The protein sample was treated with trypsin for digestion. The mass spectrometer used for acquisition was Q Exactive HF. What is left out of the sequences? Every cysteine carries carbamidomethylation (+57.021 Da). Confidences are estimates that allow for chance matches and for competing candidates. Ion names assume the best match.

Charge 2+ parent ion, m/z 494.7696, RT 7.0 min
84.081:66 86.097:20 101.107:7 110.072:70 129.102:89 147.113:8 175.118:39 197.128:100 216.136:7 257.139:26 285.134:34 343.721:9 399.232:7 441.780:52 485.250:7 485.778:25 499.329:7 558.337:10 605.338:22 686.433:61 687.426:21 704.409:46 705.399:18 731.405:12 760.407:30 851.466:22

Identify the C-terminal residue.
Arginine, i.e. R.

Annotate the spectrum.
  84.08 imm K-NH3
  101.11 imm K
  110.07 imm H
  175.12 y1
  257.14 a2
  285.13 b2
  485.25 b4
  605.34 y6
  704.41 y7
  851.47 y8

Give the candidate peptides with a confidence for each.
HFVTGGSKR, probability 99%